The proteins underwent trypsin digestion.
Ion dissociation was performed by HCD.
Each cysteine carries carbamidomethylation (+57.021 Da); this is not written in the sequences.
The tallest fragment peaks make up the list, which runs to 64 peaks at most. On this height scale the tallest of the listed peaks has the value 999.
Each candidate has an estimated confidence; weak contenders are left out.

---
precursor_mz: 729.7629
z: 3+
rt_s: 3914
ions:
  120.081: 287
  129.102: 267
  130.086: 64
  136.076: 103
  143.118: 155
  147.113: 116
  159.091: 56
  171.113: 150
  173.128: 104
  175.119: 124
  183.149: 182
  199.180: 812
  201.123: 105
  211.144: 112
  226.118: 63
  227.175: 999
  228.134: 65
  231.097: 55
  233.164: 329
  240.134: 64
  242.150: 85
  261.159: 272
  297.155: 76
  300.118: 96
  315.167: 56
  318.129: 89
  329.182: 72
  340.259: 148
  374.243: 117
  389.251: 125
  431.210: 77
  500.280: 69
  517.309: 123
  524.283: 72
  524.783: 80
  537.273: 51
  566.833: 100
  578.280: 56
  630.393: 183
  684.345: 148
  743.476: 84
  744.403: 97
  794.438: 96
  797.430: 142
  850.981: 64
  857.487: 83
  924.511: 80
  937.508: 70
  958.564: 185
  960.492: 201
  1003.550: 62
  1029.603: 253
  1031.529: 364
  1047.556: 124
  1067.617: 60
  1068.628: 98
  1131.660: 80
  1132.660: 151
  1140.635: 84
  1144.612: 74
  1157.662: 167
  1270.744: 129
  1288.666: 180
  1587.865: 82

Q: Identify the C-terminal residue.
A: Lysine (K).

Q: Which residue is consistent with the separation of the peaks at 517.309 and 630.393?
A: A residue mass of 113.084, that of leucine or isoleucine (L/I), matches the observed gap of 113.084.

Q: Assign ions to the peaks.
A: 147.11 is y1; 389.25 is y3; 517.31 is y4; 630.39 is y5; 743.48 is y6; 958.56 is y8; 1029.60 is y9; 1157.66 is y10; 1270.74 is y11; 1587.87 is y14; 794.44 is y14^2; 850.98 is y15^2; 924.51 is y16^2; 227.18 is b2; 340.26 is b3; 129.10 is y1-18; 130.09 is y1-17; 500.28 is y4-17; 1140.64 is y10-17; 199.18 is a2; 173.13 is int LS-28; 201.12 is int LS; 231.10 is int TE; 233.16 is int LF-28; 242.15 is int LQ; 261.16 is int LF; 300.12 is int STE-18; 318.13 is int STE; 329.18 is int SQI; 374.24 is int LLF; 431.21 is int LSTE; 120.08 is imm F

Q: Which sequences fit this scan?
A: LLLFLSTELQASQILQNKK, probability 99%

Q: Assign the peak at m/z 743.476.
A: The peak at m/z 743.476 is the ion y6, which here means the last 6 residues (ILQNKK), charge 1+.

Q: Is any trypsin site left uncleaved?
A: Number missed: 1, directly after K18.